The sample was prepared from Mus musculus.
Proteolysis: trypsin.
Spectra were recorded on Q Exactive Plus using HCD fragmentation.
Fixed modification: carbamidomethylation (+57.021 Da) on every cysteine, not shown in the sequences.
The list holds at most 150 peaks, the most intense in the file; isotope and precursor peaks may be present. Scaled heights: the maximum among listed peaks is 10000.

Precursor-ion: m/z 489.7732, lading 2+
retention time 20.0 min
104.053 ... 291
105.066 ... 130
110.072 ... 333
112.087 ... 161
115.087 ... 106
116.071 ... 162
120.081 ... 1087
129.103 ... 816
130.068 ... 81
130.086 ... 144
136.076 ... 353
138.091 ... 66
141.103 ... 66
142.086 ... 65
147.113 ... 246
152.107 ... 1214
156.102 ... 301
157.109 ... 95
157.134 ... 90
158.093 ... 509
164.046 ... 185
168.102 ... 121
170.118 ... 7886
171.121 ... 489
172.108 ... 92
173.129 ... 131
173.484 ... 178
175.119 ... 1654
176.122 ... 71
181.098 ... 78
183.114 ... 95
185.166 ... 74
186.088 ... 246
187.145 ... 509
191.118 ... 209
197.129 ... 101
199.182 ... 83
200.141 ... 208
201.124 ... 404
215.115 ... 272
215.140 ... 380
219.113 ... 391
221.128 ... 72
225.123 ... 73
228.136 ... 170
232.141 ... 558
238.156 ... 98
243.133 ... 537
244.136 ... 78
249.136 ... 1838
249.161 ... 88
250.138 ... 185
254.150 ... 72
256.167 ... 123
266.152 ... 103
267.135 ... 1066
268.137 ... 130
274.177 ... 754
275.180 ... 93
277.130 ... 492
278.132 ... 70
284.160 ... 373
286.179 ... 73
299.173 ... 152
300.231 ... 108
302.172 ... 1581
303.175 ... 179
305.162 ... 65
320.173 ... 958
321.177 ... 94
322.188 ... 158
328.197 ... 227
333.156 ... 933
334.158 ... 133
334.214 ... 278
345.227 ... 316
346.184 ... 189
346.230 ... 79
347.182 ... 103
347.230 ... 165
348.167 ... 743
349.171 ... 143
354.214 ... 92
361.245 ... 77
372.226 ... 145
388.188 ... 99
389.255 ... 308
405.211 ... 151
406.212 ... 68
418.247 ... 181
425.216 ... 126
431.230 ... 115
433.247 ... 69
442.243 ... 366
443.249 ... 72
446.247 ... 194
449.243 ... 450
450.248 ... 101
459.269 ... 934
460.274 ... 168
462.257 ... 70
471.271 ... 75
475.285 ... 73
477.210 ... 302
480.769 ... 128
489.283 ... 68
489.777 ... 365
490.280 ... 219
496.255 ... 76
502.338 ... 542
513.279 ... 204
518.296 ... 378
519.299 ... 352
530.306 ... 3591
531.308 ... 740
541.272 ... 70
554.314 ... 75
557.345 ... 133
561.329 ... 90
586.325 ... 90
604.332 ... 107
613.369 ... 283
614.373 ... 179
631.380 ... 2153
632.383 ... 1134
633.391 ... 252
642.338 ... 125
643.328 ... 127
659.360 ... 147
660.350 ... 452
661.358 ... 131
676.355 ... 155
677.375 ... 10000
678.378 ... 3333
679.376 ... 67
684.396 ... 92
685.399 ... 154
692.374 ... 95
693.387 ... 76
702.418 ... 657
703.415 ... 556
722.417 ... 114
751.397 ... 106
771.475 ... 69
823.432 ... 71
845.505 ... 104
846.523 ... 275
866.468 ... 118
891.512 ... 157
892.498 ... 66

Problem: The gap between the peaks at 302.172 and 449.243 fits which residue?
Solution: It works out to 147.071, which fits phenylalanine (F) (residue mass 147.068).

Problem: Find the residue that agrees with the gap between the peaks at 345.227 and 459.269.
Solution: Observed difference: 114.042. Matching residue: asparagine (N). Residue mass: 114.043.

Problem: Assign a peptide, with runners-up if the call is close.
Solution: SK(+86.04)FANLGR - 0.90

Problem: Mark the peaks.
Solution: 112.087 R-NH3 immonium, 120.081 F immonium, 157.109 y1-H2O, 158.093 y1-NH3, 175.119 y1, 176.122 y1 iso1, 186.088 int(AN), 191.118 int(FA-CO), 200.141 int(NL-CO), 215.115 y2-NH3, 219.113 int(FA), 228.136 int(NL), 232.141 y2, 274.177 a2, 275.180 a2 iso1, 284.160 b2-H2O, 299.173 int(ANL), 302.172 b2, 303.175 b2 iso1, 328.197 y3-NH3, 333.156 int(FAN), 334.158 int(FAN) iso1, 345.227 y3, 346.230 y3 iso1, 431.230 b3-H2O, 433.247 int(K(+86.04)FA), 442.243 y4-NH3, 443.249 y4-NH3 iso1, 449.243 b3, 450.248 b3 iso1, 459.269 y4, 460.274 y4 iso1, 480.769 prec-H2O²⁺, 489.777 prec²⁺, 490.280 prec²⁺ iso1, 513.279 y5-NH3, 530.306 y5, 531.308 y5 iso1, 660.350 y6-NH3, 661.358 y6-NH3 iso1, 677.375 y6, 678.378 y6 iso1, 679.376 y6 iso2, 891.512 y7

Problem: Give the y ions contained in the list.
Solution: y1, y2, y3, y4, y5, y6 and y7.

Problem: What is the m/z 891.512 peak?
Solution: The peak at m/z 891.512 is y7: the last 7 residues (KFANLGR), charge 1+.

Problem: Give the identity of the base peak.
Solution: m/z 677.375 is assigned as y6, that is, the last 6 residues (FANLGR), charge 1+.

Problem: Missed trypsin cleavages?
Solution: None were missed.